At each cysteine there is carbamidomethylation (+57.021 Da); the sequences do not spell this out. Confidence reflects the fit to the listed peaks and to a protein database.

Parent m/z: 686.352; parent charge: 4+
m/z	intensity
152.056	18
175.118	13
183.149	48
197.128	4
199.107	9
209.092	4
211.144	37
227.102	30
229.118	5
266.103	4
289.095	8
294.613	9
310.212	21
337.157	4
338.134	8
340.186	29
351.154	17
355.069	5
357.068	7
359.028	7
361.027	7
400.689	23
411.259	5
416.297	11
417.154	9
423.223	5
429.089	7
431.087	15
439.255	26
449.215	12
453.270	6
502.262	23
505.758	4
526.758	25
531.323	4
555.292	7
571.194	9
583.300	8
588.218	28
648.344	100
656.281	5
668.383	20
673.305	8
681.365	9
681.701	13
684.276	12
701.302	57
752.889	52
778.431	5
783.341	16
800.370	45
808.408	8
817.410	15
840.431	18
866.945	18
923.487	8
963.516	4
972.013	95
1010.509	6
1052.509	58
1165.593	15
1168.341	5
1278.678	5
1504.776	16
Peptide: CQQNGIVPIVEPEILPDGDHDLKR - 99%
Calculated monoisotopic mass: 2741.3807 Da
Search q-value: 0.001
Neutral mass: 2741.379 Da
Matched peaks:
152.056	18	none
175.118	13	y1
183.149	48	int. PI-CO
197.128	4	int. VP
199.107	9	int. EP-CO
209.092	4	int. EP-H2O
211.144	37	int. PI
227.102	30	int. EP
229.118	5	int. VE
266.103	4	none
289.095	8	b2
294.613	9	none
310.212	21	int. IVP
337.157	4	none
338.134	8	none
340.186	29	int. PEI
351.154	17	none
355.069	5	none
357.068	7	none
359.028	7	none
361.027	7	none
400.689	23	none
411.259	5	none
416.297	11	y3
417.154	9	b3
423.223	5	none
429.089	7	none
431.087	15	none
439.255	26	int. PIVE
449.215	12	none
453.270	6	int. PEIL
502.262	23	y13^3
505.758	4	none
526.758	25	y9^2
531.323	4	y4
555.292	7	none
571.194	9	b5-NH3
583.300	8	y10^2
588.218	28	b5
648.344	100	y17^3
656.281	5	none
668.383	20	y5
673.305	8	a6
681.365	9	y18^3
681.701	13	y18^3 isotope
684.276	12	b6-NH3
701.302	57	b6
752.889	52	y13^2
778.431	5	none
783.341	16	b7-NH3
800.370	45	b7
808.408	8	y14-H2O^2
817.410	15	y14^2
840.431	18	y7
866.945	18	y15^2
923.487	8	y16^2
963.516	4	none
972.013	95	y17^2
1010.509	6	b9
1052.509	58	y9
1165.593	15	y10
1168.341	5	none
1278.678	5	y11
1504.776	16	y13

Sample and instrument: The digestion used trypsin. Fragment ions were generated by HCD.